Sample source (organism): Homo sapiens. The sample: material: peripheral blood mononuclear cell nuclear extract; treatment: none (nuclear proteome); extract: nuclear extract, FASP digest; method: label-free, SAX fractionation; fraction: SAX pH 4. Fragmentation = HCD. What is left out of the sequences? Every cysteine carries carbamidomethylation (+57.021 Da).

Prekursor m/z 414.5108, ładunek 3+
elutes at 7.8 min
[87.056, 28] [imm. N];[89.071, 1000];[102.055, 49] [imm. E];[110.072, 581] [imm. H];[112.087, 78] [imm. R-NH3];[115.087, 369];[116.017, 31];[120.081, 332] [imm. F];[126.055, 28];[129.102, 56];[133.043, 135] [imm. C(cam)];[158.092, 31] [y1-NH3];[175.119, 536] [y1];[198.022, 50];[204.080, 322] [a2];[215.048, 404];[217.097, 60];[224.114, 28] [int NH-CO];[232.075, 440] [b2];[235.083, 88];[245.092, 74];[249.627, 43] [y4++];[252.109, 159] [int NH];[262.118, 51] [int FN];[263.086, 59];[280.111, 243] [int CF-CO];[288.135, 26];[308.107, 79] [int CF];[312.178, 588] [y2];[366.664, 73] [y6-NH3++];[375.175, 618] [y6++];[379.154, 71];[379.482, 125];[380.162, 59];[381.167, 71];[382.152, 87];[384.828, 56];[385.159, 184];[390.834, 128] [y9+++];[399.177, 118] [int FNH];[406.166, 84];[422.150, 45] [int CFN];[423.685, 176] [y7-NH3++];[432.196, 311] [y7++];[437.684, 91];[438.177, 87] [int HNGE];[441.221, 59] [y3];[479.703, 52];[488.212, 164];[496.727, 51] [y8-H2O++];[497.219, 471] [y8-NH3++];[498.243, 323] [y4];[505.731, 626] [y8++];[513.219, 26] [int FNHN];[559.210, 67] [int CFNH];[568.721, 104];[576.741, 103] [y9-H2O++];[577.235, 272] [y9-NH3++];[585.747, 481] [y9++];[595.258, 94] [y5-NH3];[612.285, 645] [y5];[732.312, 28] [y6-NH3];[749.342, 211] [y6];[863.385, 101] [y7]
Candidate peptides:
1. ACFNHNGEHR 0.90
Chemical formula: C50H72N20O16S
Calculated mass: 1240.5156 Da
Intensity explained: 72%
Bonds covered: 9 of 9
Protein match: Thrombospondin-1 (THBS1, P07996)
Neutral mass: 1240.511 Da
Residues the ladder does not order: none